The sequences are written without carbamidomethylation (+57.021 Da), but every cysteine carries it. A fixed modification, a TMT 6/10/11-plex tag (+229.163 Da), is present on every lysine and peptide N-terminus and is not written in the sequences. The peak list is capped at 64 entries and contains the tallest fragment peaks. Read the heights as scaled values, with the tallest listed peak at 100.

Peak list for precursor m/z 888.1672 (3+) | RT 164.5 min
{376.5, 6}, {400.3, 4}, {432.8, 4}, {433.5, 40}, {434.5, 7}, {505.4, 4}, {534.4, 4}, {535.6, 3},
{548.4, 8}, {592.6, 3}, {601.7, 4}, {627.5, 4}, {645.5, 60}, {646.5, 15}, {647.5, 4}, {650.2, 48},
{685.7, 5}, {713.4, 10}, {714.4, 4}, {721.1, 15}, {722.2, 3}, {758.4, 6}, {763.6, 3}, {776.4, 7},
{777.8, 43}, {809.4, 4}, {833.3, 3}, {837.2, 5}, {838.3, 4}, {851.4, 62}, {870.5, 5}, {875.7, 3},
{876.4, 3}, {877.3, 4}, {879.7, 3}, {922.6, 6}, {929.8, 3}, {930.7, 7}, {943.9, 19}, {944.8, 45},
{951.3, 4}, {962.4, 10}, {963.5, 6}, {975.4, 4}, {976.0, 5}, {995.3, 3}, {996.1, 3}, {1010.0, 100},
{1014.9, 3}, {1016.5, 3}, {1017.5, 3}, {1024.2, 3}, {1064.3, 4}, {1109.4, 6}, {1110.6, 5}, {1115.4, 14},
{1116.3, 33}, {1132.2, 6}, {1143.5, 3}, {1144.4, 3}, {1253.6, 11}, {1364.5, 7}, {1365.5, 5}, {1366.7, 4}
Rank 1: GLPTDKIDAALFWMPN(+0.98)GK, probability 0.98
Chemical formula: C115[13C]12H199N24[15N]3O32S | Explained intensity: 66% | Bond coverage: 10 of 17 | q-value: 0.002 | Source protein: Matrix metalloproteinase-14 (Mmp14, P53690) | Protein positions: 409-426 | Organism: Mus musculus | Order not fixed by the main ion series: G1-L2, P3-D5, K6-D8, G17-K18
Explained peaks:
433.5,y2
548.4,y3
645.5,y4
776.4,y5
962.4,y6
1132.2,y16^2
400.3,b2
713.4,b5
650.2,b8^2
721.1,b10^2
777.8,b11^2
851.4,b12^2
943.9,b13^2
1010.0,b14^2
1115.4,b16^2
758.4,y5-H2O
434.5,y2 isotope
646.5,y4 isotope
714.4,b5 isotope
963.5,y6 isotope

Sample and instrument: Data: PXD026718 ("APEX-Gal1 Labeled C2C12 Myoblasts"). Taxon: Mus musculus. Conditions of this sample: strain: C2C12; material: myoblast cells; treatment: APEX-galectin-1 proximity labeling; extract: streptavidin enrichment of biotinylated proteins. Proteins were cut into peptides with trypsin. MS2 spectra: CID, acquired on Orbitrap Fusion. Expect fragment mass errors of up to 0.5 m/z.